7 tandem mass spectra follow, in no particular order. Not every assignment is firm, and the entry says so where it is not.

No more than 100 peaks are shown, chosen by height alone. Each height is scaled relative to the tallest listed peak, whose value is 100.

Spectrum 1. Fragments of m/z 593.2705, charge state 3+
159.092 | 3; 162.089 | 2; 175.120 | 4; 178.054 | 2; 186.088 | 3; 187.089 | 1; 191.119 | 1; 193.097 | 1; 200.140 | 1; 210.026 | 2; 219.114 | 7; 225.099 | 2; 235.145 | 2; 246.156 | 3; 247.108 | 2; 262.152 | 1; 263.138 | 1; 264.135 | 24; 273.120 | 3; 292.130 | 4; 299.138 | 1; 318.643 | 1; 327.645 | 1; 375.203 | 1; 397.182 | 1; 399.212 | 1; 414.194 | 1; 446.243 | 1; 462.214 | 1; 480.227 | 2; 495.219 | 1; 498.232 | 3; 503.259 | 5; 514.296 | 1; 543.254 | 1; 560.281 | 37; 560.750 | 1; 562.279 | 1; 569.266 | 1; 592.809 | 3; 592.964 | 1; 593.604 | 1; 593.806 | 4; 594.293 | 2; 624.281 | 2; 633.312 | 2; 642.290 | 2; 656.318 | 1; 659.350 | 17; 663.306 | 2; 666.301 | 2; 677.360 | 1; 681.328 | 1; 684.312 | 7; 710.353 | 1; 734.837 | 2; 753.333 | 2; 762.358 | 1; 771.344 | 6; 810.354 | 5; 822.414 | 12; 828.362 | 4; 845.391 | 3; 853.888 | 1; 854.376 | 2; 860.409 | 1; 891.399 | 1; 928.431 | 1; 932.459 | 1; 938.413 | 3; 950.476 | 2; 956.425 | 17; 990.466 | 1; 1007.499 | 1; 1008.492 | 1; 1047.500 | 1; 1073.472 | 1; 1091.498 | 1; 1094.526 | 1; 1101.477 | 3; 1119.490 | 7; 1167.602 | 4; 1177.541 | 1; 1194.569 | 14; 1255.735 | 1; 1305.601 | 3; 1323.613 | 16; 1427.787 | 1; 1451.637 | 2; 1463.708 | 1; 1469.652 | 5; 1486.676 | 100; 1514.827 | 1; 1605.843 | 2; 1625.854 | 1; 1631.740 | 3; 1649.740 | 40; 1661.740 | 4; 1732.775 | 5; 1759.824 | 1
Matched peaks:
y11 1486.676
y12 1649.740
a2 264.135
y10 1323.613
y9 1194.569
y11-NH3 1469.652
y1 175.120
b2 292.130
y10-H2O 1305.601
y12-H2O 1631.740
y5 633.312
internal-HS 225.099
y11-H2O++ 734.837
y7 891.399
y3 399.212
y8 1047.500
y6 762.358
y2 262.152
y4 562.279
y9-NH3 1177.541
Likeliest peptide: [+57.0215]-AYYEFREEAYHSR (80%)

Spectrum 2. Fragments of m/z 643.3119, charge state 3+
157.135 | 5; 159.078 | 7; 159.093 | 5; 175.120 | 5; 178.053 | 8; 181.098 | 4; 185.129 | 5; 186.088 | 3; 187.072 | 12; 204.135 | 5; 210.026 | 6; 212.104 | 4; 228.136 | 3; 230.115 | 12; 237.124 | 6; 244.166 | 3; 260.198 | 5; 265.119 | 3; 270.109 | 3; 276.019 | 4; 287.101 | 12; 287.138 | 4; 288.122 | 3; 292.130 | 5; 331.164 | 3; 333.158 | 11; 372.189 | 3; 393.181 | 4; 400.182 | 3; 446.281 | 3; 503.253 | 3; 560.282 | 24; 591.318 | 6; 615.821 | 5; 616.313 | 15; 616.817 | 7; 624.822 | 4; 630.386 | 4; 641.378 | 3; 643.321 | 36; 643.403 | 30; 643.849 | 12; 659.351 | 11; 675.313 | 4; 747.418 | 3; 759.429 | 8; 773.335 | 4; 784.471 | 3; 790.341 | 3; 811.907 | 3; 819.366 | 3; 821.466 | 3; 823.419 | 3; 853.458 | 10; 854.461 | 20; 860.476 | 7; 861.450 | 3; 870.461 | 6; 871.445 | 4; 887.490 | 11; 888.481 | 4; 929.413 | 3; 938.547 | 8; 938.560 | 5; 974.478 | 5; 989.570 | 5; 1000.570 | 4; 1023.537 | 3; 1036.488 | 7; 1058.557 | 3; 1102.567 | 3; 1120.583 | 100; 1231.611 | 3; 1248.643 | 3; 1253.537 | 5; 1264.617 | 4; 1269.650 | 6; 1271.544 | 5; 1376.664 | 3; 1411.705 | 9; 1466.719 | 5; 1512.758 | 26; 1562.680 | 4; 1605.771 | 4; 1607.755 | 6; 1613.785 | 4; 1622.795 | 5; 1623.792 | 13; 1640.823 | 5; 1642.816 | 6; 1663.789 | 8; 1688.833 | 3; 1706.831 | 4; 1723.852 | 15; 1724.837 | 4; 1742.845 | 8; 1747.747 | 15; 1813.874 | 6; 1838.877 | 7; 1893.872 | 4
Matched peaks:
y8 1120.583
y11 1512.758
internal-PYNK[+57.0215] 560.282
y13-H2O 1723.852
y9-NH3++ 616.313
y12-NH3 1623.792
b2 187.072
internal-TQ 230.115
y10 1411.705
a2 159.078
y14-H2O 1838.877
y9-NH3++ isotope 616.817
y6 860.476
internal-TY-CO 237.124
internal-YQ 292.130
y12-H2O 1622.795
y12 1640.823
y9-H2O++ 615.821
Imm-W 159.093
y2 260.198
y13++ 871.445
internal-TQ-H2O 212.104
b11-H2O++ 675.313
internal-QTY 393.181
y9++ 624.822
internal-TY 265.119
y9 1248.643
b3 288.122
y8-H2O 1102.567
y3 446.281
y7-H2O++ 503.253
b3-H2O 270.109
internal-TQT 331.164
b7-H2O 790.341
y9-NH3 1231.611
y7 1023.537
y12-H2O++ 811.907
Likeliest peptide: ADTQTYQPYNK[+57.0215]DWIK (60%) / ADTQTYQPYNKD[+57.0215]WIK (10%)

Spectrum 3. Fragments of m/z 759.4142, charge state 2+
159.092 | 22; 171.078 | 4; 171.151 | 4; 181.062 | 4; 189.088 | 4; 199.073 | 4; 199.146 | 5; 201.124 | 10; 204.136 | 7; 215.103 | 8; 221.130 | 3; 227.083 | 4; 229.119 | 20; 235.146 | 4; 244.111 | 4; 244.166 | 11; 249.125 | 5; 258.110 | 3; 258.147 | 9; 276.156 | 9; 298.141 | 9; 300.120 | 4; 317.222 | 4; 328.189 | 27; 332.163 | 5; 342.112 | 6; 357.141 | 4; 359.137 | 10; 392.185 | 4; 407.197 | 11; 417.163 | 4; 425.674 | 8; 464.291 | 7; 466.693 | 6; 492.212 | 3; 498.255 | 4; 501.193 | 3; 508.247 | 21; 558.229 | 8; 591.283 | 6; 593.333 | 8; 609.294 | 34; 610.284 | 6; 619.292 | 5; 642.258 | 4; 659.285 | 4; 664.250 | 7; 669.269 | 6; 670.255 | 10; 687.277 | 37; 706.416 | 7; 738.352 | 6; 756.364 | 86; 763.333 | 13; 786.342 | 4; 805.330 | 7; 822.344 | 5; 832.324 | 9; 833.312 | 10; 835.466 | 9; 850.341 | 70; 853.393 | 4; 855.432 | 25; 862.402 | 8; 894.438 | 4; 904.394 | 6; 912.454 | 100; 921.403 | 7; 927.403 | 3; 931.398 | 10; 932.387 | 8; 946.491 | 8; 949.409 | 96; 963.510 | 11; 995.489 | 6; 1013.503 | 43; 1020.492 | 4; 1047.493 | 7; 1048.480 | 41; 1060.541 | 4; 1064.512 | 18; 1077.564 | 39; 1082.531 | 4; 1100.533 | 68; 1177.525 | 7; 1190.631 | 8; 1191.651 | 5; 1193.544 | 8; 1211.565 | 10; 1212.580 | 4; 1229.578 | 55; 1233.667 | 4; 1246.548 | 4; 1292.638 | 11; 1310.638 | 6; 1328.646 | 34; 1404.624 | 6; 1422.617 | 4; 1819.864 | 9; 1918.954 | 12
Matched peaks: nothing assigned
Likeliest peptide: none found

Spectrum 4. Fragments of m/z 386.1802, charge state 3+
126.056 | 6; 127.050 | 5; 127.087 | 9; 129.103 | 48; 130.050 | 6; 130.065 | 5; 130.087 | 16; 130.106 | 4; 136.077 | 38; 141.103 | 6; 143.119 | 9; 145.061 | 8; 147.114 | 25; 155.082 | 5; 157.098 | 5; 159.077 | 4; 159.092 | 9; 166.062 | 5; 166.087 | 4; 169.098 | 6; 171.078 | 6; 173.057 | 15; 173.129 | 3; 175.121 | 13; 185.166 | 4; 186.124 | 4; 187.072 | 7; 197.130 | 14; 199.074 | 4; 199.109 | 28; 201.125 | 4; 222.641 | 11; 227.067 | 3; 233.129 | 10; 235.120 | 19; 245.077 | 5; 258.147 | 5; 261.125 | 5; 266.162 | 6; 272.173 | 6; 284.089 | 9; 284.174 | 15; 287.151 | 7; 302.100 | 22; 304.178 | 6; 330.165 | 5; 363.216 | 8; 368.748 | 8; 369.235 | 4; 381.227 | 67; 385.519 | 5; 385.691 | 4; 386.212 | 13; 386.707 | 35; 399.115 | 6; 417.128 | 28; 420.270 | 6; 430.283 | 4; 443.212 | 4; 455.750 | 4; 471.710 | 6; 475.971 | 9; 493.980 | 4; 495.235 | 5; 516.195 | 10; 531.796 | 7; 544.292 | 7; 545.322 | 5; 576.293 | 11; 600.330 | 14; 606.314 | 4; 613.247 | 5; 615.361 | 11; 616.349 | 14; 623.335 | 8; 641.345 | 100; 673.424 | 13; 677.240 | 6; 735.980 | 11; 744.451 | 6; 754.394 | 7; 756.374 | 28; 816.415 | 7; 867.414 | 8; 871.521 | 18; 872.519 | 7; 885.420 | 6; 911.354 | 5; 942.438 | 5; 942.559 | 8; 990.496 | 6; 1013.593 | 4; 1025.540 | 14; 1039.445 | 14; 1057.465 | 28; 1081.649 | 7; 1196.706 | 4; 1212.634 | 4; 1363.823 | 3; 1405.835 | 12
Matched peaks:
y5 641.345
y3 381.227
y1-H2O 129.103
Imm-Y 136.077
y6 756.374
internal-N[+0.9840]GED 417.128
y9 1057.465
y1 147.114
internal-N[+0.9840]GE 302.100
y1-NH3 130.087
y2 284.174
y9-H2O 1039.445
b5 516.195
internal-N[+0.9840]GE-H2O 284.089
y3-H2O 363.216
y7-H2O 867.414
y4 544.292
y7 885.420
y2-H2O 266.162
b6 613.247
y8 942.438
internal-PYPH 495.235
y7++ 443.212
Likeliest peptide: VN[+0.9840]GEDPYPHK (99%)
Mods: deamidation on N2
Intensity explained: 45%
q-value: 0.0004
Taxon: Homo sapiens
Residues whose order the peaks leave open: none

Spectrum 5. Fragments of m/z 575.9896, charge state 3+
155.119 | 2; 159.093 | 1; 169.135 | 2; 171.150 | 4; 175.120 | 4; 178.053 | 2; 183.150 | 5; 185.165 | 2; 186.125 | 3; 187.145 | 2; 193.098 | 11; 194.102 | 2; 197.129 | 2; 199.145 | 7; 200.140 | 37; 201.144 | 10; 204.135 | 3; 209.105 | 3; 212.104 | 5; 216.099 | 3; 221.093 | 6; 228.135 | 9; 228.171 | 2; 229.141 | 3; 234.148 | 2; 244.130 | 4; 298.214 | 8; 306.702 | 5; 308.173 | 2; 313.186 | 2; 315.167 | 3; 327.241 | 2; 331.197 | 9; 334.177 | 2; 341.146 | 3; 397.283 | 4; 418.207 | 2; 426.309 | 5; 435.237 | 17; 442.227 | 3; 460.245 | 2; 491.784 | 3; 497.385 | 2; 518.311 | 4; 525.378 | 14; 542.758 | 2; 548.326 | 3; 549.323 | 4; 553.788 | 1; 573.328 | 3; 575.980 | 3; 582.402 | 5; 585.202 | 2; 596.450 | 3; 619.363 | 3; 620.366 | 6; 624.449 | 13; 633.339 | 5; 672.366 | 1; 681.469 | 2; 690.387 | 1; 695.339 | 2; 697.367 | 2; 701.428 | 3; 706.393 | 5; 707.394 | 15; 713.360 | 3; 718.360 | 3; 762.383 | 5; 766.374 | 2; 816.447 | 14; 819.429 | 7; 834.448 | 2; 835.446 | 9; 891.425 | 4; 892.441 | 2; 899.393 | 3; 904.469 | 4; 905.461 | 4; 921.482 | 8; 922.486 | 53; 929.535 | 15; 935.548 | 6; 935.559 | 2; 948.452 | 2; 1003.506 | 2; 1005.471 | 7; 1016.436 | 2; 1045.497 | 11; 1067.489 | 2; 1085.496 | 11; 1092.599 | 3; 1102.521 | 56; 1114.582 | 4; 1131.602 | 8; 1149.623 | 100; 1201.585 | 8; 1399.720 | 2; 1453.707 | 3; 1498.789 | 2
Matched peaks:
y8 1102.521
b5 525.378
b6 624.449
y8-NH3 1085.496
internal-VVV 298.214
y9 1201.585
y7 1005.471
y4 633.339
y5 762.383
b4 426.309
y3 518.311
y6 891.425
internal-VVVV 397.283
y1 204.135
y1-H2O 186.125
internal-PNE 341.146
a6 596.450
a5 497.385
b3-H2O++ 155.119
b3 327.241
y12 1498.789
y11 1399.720
b2 228.171
y8-H2O++ 542.758
Imm-W 159.093
Likeliest peptide: KVVVVVPNEEDWKK[+57.0215] (60%) / KVVVVVPNEEDWK[+57.0215]K (15%)

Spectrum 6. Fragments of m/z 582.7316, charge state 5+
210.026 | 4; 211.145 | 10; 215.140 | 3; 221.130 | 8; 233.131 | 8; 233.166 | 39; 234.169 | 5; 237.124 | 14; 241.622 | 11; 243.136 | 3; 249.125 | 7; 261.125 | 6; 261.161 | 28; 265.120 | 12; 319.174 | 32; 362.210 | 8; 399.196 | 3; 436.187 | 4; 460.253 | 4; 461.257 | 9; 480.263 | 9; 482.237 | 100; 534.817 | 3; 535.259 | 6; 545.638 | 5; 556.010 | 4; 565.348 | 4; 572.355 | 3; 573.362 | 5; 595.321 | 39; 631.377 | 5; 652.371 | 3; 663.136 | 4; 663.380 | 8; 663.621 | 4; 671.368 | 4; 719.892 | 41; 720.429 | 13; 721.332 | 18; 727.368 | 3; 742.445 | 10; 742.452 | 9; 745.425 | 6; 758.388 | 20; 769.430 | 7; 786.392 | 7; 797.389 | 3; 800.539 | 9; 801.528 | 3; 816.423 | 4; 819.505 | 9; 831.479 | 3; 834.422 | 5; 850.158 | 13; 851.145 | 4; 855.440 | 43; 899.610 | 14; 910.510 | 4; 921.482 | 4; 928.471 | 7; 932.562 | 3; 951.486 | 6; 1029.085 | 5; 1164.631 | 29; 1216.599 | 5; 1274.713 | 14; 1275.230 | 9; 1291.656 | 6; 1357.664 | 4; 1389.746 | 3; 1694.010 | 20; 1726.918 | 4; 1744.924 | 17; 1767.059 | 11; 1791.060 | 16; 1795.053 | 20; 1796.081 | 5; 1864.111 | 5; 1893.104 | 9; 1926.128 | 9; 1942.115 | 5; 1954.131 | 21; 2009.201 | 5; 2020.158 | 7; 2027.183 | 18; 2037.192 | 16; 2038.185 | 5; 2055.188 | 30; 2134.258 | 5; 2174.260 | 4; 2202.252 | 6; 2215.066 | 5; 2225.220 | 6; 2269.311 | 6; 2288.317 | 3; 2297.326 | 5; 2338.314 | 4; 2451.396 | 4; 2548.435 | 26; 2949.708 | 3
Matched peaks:
y4 482.237
y7 855.440
y5 595.321
a2 233.166
y3 319.174
b17 2055.188
b2 261.161
y21 2548.435
y6 758.388
b17-H2O 2037.192
y21++ 1274.713
y21+++ 850.158
y4++ 241.622
internal-PL 211.145
internal-FT-CO 221.130
b3 362.210
internal-PY-CO 233.131
internal-FT 249.125
y8-NH3 951.486
y18 2225.220
internal-PY 261.125
b18-H2O 2134.258
a2 isotope 234.169
b17-H2O isotope 2038.185
b19-H2O 2297.326
b16 1942.115
y19 2338.314
y20 2451.396
internal-IE-CO 215.140
internal-IE 243.136
b5 572.355
Likeliest peptide: IFTPLLHQIELEKPK[+57.0215]PIPYIYGSR (30%) / IFTPLLHQIELEK[+57.0215]PKPIPYIYGSR (25%) / IFTPLLHQIE[+57.0215]LEKPKPIPYIYGSR (5%) / IFTPLLHQIELE[+57.0215]KPKPIPYIYGSR (5%)

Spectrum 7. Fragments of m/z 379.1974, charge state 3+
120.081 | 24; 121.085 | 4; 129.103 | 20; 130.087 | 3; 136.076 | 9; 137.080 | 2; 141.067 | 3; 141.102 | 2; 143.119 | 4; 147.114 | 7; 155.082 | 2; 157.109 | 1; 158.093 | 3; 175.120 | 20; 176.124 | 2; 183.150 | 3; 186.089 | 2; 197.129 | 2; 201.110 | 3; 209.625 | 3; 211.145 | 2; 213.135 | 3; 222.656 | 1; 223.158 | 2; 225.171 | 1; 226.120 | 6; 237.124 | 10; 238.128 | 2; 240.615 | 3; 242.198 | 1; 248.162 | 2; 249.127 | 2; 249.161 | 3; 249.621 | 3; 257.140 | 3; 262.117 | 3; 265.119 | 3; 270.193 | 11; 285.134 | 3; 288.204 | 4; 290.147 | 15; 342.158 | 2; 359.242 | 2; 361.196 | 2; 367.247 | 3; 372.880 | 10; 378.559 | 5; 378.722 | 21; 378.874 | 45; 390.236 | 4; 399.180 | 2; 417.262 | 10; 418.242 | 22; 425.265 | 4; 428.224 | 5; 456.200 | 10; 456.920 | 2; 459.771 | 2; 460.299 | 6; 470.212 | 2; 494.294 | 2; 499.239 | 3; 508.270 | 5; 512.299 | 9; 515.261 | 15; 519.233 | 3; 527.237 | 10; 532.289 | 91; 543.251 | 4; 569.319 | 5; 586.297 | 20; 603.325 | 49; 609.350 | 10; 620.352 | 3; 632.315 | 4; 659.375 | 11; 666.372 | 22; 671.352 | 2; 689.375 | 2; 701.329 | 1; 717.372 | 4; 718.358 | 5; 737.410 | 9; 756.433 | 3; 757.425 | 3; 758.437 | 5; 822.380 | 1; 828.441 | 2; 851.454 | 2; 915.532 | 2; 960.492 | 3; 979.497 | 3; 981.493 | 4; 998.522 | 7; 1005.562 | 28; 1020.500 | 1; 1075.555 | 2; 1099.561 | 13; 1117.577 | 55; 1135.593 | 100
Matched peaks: nothing assigned
Likeliest peptide: unknown

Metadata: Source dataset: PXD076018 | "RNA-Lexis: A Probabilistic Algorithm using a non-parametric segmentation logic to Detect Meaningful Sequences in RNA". The sample analysed here came from Homo sapiens. Proteins were cut into peptides with trypsin. The instrument was Orbitrap Exploris 480. Fragment peaks have been charge-reduced to 1+ wherever their charge could be determined.